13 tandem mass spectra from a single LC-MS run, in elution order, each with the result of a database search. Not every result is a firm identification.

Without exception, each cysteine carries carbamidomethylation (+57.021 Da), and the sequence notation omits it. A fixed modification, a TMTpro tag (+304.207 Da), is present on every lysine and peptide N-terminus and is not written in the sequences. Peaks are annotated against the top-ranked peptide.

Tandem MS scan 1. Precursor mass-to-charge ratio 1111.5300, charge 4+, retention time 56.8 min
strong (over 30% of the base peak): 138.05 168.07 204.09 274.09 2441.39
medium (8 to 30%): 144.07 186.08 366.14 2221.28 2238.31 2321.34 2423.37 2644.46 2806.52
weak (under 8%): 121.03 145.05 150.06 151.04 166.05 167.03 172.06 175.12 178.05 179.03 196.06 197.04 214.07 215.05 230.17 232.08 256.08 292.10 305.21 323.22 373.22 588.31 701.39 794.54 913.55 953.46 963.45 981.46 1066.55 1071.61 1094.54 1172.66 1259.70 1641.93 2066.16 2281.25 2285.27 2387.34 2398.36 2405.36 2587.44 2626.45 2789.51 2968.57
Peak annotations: 138.05 ox HexNAc fragment, 144.07 ox HexNAc fragment, 168.07 ox HexNAc-2H2O, 175.12 y1, 186.08 ox HexNAc-H2O, 204.09 ox HexNAc, 274.09 ox NeuAc-H2O, 292.10 ox NeuAc, 305.21 cleaved tag, 366.14 ox HexHexNAc, 373.22 y3, 588.31 y5, 701.39 y6, 794.54 b2, 913.55 y8, 1071.61 y10, 1172.66 y11, 1259.70 y12, 2238.31 Y0, 2441.39 Y1, 2644.46 Y2, 2806.52 Y3, 2968.57 Y4
Peptide candidates:
1. GKANSTGTLVITNPTR, glycosylated (about 2205 Da of glycan, composition uncertain), probability 90%

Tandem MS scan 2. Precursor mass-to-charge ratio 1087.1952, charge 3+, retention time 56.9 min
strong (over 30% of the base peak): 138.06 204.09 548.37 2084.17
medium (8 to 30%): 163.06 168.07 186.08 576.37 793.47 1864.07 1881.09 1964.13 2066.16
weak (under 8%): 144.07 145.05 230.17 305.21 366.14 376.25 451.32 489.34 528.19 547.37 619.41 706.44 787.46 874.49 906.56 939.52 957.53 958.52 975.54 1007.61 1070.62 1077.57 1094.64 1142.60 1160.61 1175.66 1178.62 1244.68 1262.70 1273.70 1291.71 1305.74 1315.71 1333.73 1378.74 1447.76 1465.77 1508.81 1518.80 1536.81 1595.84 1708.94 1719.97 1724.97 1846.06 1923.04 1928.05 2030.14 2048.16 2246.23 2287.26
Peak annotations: 138.06 ox HexNAc fragment, 144.07 ox HexNAc fragment, 168.07 ox HexNAc-2H2O, 186.08 ox HexNAc-H2O, 204.09 ox HexNAc, 305.21 cleaved tag, 366.14 ox HexHexNAc, 376.25 b1, 451.32 y1, 489.34 b2, 528.19 ox Hex2HexNAc, 548.37 y2, 576.37 b3, 619.41 y3, 706.44 y4, 787.46 b5, 793.47 y5, 874.49 b6, 906.56 y6, 957.53 b7-18, 958.52 b7-17, 975.54 b7, 1007.61 y7, 1070.62 b8-18, 1094.64 y8, 1175.66 b9, 1244.68 b10-18, 1262.70 b10, 1305.74 y10, 1315.71 b11-18, 1333.73 b11, 1881.09 Y0, 2084.17 Y1, 2287.26 Y2
Peptide candidates:
1. ALSPN[+1378.4757]STISSAPK, probability 90%
Order not fixed by the main ion series: P4-N5

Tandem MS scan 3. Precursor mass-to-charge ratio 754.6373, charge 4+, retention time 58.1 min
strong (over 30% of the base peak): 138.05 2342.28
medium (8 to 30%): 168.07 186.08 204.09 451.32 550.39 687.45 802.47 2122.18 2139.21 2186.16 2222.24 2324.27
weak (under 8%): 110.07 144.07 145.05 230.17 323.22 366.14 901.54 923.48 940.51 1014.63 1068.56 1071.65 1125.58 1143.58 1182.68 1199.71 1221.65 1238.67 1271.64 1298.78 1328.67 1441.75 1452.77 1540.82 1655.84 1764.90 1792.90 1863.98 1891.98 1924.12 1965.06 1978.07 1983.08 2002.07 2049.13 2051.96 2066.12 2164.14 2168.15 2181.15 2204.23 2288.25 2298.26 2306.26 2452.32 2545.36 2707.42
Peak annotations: 110.07 imm H, 138.05 ox HexNAc fragment, 144.07 ox HexNAc fragment, 168.07 ox HexNAc-2H2O, 186.08 ox HexNAc-H2O, 204.09 ox HexNAc, 366.14 ox HexHexNAc, 451.32 y1, 550.39 y2, 687.45 y3, 802.47 y4, 901.54 y5, 923.48 b6-17, 940.51 b6, 1014.63 y6, 1068.56 b7, 1071.65 y7, 1125.58 b8, 1182.68 y8-17, 1199.71 y8, 1221.65 b9-17, 1238.67 b9, 1298.78 y9, 1452.77 b11, 2139.21 Y0, 2342.28 Y1, 2545.36 Y2, 2707.42 Y3
Peptide candidates:
1. TNSSFVQGLVDHVK plus an N-glycan near 876 Da; its composition is open, probability 90%

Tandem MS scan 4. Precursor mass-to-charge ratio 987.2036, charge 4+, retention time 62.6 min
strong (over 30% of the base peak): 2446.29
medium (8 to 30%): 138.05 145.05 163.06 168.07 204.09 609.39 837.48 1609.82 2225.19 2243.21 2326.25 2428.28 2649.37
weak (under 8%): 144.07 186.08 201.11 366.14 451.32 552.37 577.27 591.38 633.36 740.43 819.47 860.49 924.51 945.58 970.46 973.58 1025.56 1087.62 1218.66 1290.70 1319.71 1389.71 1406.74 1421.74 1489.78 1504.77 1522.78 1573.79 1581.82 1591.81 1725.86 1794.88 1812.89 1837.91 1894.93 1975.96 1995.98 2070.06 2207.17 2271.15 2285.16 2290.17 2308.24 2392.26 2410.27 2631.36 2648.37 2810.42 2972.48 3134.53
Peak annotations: 138.05 ox HexNAc fragment, 144.07 ox HexNAc fragment, 168.07 ox HexNAc-2H2O, 186.08 ox HexNAc-H2O, 204.09 ox HexNAc, 366.14 ox HexHexNAc, 451.32 y1, 552.37 y2, 591.38 y3-18, 609.39 y3, 633.36 b3, 740.43 y4, 819.47 y5-18, 837.48 y5, 860.49 b5, 924.51 y6, 945.58 a6, 973.58 b6, 1025.56 y7, 1087.62 b7, 1218.66 b8, 1319.71 b9, 1389.71 b10-17, 1406.74 b10, 2243.21 Y0, 2446.29 Y1, 2649.37 Y2
Peptide candidates:
1. RGDLNIN[+1702.5813]MTSPMGTK, probability 90%
Order not fixed by the main ion series: R1-D3, L4-N5

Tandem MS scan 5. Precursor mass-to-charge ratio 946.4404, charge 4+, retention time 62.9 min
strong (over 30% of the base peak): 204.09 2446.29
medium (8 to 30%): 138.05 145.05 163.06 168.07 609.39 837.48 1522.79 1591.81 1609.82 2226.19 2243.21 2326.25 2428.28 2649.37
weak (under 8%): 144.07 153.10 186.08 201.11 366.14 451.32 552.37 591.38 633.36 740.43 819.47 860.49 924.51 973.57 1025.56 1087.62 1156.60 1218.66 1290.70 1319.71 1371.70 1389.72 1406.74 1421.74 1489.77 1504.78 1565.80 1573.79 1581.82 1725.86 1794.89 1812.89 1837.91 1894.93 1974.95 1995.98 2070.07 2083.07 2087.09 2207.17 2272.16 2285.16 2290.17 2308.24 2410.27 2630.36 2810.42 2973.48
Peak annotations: no assignments
Peptide candidates: not identified

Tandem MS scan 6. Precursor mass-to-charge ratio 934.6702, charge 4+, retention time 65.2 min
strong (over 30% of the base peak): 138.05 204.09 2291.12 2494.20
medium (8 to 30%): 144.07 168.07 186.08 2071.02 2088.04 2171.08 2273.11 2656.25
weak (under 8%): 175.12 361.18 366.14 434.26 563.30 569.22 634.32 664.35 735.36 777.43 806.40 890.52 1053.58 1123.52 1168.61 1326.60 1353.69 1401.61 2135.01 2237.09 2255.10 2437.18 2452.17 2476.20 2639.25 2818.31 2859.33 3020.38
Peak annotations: 138.05 ox HexNAc fragment, 144.07 ox HexNAc fragment, 168.07 ox HexNAc-2H2O, 175.12 y1, 186.08 ox HexNAc-H2O, 204.09 ox HexNAc, 361.18 y3, 366.14 ox HexHexNAc, 434.26 b1, 563.30 b2, 634.32 y6, 664.35 b3, 735.36 y7, 777.43 b4, 806.40 y8, 890.52 b5, 1053.58 b6, 1168.61 b7, 1353.69 b9, 2088.04 Y0, 2291.12 Y1, 2437.18 Y1+Fuc, 2494.20 Y2, 2656.25 Y3, 2818.31 Y4
Peptide candidates:
1. EETLLYDN[+1647.6132]ATSSVADR, probability 90%
Order not fixed by the main ion series: S11-V13, A14-D15

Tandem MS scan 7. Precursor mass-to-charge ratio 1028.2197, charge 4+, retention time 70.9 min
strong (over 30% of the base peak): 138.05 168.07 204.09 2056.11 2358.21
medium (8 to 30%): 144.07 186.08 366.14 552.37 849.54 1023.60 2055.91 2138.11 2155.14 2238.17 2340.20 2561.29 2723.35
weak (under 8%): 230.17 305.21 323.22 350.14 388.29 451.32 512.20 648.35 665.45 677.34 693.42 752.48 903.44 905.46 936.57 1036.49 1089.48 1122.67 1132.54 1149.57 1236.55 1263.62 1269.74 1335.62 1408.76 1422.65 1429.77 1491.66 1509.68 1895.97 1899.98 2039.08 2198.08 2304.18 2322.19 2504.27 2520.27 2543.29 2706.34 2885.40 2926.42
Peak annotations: 138.05 ox HexNAc fragment, 144.07 ox HexNAc fragment, 168.07 ox HexNAc-2H2O, 186.08 ox HexNAc-H2O, 204.09 ox HexNAc, 305.21 cleaved tag, 366.14 ox HexHexNAc, 451.32 y1, 552.37 y2, 665.45 y3, 752.48 y4, 849.54 y5, 936.57 y6, 1023.60 y7, 1122.67 y8, 1132.54 b7, 1269.74 y9, 1429.77 y10, 2155.14 Y0, 2358.21 Y1, 2561.29 Y2, 2723.35 Y3, 2885.40 Y4
Peptide candidates:
1. GNYSCFVSSPSITK plus an N-glycan near 1955 Da; its composition is open, probability 90%

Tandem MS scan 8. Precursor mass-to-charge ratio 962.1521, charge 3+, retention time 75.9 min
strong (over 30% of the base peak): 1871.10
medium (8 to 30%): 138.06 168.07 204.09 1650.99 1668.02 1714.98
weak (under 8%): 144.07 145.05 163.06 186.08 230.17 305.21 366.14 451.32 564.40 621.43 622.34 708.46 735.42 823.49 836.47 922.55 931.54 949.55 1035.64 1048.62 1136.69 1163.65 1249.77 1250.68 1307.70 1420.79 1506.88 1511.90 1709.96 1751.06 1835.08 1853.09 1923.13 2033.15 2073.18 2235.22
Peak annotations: 138.06 ox HexNAc fragment, 144.07 ox HexNAc fragment, 168.07 ox HexNAc-2H2O, 186.08 ox HexNAc-H2O, 204.09 ox HexNAc, 305.21 cleaved tag, 366.14 ox HexHexNAc, 451.32 y1, 564.40 y2, 621.43 y3, 708.46 y4, 823.49 y5, 922.55 y6, 1035.64 y7, 1136.69 y8, 1249.77 y9, 1668.02 Y0, 1871.10 Y1
Peptide candidates:
1. N[+1216.4229]LTIVDSGLK, probability 90%
Order not fixed by the main ion series: none

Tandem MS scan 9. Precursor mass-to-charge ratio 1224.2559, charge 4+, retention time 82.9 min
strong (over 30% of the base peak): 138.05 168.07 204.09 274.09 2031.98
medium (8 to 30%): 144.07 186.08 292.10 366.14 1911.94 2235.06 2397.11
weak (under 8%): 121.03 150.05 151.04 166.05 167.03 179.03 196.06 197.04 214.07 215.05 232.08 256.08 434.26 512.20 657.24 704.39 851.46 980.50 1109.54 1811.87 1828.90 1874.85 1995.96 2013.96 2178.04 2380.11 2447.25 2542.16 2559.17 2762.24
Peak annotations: 138.05 ox HexNAc fragment, 144.07 ox HexNAc fragment, 168.07 ox HexNAc-2H2O, 186.08 ox HexNAc-H2O, 204.09 ox HexNAc, 274.09 ox NeuAc-H2O, 292.10 ox NeuAc, 366.14 ox HexHexNAc, 434.26 b1, 512.20 ox HexHexNAcFuc, 657.24 ox HexHexNAcNeuAc, 704.39 b4, 851.46 b5, 980.50 b6, 1109.54 b7, 1828.90 Y0, 2031.98 Y1, 2178.04 Y1+Fuc, 2235.06 Y2, 2397.11 Y3, 2559.17 Y4
Peptide candidates:
1. ENGVFEEISNSSGR, glycosylated (about 3065 Da of glycan, composition uncertain), probability 90%

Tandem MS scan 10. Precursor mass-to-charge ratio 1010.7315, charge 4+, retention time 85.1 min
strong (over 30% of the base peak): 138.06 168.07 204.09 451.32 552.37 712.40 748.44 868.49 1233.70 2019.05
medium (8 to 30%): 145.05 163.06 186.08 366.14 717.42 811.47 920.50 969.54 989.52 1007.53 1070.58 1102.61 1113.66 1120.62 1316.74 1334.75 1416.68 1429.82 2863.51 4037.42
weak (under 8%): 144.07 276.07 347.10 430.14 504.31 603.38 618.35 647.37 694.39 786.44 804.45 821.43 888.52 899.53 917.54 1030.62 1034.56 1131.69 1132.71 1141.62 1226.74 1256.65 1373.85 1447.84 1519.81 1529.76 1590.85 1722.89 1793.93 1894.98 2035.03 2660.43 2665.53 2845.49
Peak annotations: 138.06 ox HexNAc fragment, 144.07 ox HexNAc fragment, 168.07 ox HexNAc-2H2O, 186.08 ox HexNAc-H2O, 204.09 ox HexNAc, 276.07 internal CD, 347.10 internal CDA, 366.14 ox HexHexNAc, 451.32 y1, 504.31 b2, 552.37 y2, 618.35 b3, 694.39 y3-18, 712.40 y3, 717.42 b4, 786.44 b5-18, 804.45 b5, 811.47 y4, 868.49 y5, 899.53 b6-18, 917.54 b6, 969.54 y6, 1030.62 b7, 1070.58 y7, 1113.66 b8-18, 1141.62 y8, 1226.74 b9-18, 1256.65 y9, 1416.68 y10, 1519.81 b11, 1529.76 y11, 1590.85 b12, 2660.43 Y0, 2863.51 Y1
Peptide candidates:
1. AQN[+1378.4757]VSILTLCDATTGVCTK via the M+1 peak, probability 90%
Order not fixed by the main ion series: A1-Q2

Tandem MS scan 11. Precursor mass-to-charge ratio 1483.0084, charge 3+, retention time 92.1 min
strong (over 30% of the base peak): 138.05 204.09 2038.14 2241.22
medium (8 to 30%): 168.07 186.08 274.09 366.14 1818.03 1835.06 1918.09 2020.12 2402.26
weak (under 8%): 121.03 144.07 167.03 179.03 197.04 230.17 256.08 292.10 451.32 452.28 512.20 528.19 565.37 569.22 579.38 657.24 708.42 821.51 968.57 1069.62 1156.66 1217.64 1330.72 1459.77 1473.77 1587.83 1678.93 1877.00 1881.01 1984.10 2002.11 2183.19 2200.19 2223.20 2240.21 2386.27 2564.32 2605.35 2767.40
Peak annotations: 138.05 ox HexNAc fragment, 144.07 ox HexNAc fragment, 168.07 ox HexNAc-2H2O, 186.08 ox HexNAc-H2O, 204.09 ox HexNAc, 274.09 ox NeuAc-H2O, 292.10 ox NeuAc, 366.14 ox HexHexNAc, 451.32 y1, 452.28 b1, 512.20 ox HexHexNAcFuc, 528.19 ox Hex2HexNAc, 565.37 b2, 579.38 y2, 657.24 ox HexHexNAcNeuAc, 708.42 y3, 821.51 y4, 968.57 y5, 1069.62 y6, 1156.66 y7, 1835.06 Y0, 2038.14 Y1, 2241.22 Y2
Peptide candidates:
1. FINSTFLEQK with an N-glycan of about 2612 Da, composition not settled, probability 90%

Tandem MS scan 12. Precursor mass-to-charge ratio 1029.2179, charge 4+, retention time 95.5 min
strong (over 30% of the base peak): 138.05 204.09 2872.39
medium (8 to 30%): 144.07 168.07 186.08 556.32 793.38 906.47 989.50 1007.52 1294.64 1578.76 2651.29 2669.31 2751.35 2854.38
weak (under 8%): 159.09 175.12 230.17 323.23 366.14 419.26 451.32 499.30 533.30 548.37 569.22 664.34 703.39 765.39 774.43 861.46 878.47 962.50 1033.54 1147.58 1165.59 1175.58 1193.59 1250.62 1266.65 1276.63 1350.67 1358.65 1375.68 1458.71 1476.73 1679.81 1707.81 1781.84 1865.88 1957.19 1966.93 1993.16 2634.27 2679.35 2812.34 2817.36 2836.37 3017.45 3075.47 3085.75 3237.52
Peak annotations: 138.05 ox HexNAc fragment, 144.07 ox HexNAc fragment, 159.09 imm W, 168.07 ox HexNAc-2H2O, 175.12 y1, 186.08 ox HexNAc-H2O, 204.09 ox HexNAc, 366.14 ox HexHexNAc, 419.26 b1, 499.30 y4, 533.30 b2, 556.32 y5, 664.34 b3, 703.39 y6, 765.39 a4, 774.43 y7, 793.38 b4, 861.46 y8, 878.47 a5, 906.47 b5, 962.50 y9, 989.50 b6-18, 1007.52 b6, 1033.54 y10, 1147.58 y11, 1175.58 b7-18, 1193.59 b7, 1266.65 a8, 1276.63 b8-18, 1294.64 b8, 1358.65 y13-17, 1375.68 y13, 1458.71 y14-18, 1476.73 y14, 1707.81 b12, 1966.93 b15, 2669.31 Y0, 2872.39 Y1, 3075.47 Y2, 3237.52 Y3
Peptide candidates:
1. NNMEITWTPMNATSAFGPNLR plus an N-glycan near 1445 Da; its composition is open, probability 90%

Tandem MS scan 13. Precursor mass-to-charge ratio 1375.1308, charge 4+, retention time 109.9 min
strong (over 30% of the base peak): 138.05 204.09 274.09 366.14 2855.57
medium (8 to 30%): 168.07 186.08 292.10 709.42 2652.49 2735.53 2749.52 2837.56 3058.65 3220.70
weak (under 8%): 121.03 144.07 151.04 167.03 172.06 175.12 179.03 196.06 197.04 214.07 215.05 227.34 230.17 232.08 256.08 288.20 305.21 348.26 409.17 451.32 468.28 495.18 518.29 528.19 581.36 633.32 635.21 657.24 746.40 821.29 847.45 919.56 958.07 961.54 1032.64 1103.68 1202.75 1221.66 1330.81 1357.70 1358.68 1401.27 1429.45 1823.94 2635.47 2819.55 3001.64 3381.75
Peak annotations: 138.05 ox HexNAc fragment, 144.07 ox HexNAc fragment, 168.07 ox HexNAc-2H2O, 175.12 y1, 186.08 ox HexNAc-H2O, 204.09 ox HexNAc, 274.09 ox NeuAc-H2O, 288.20 y2, 292.10 ox NeuAc, 305.21 cleaved tag, 366.14 ox HexHexNAc, 468.28 b1, 518.29 y4, 528.19 ox Hex2HexNAc, 581.36 b2, 633.32 y5, 657.24 ox HexHexNAcNeuAc, 709.42 b3, 746.40 y6, 847.45 y7, 919.56 b5, 1032.64 b6, 1103.68 b7, 1202.75 b8, 1330.81 b9, 2652.49 Y0, 2855.57 Y1, 3001.64 Y1+Fuc, 3058.65 Y2, 3220.70 Y3
Peptide candidates:
1. YLQPLLAVQFTN[+2845.0051]LTLDTEIR, probability 90%
Order not fixed by the main ion series: P4-L5, F10-L13, T17-E18

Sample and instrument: Sample origin: Rattus norvegicus. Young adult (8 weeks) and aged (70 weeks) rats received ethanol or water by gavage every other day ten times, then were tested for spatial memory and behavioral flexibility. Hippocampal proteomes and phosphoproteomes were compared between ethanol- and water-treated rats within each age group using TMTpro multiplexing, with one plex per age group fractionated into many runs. Sample details: material: hippocampus; time: young adult (8 weeks old at start); tmt mix: ethanol gavage and water gavage rats; fraction: 6. Proteins were digested with trypsin. Instrument of acquisition: Q Exactive HF.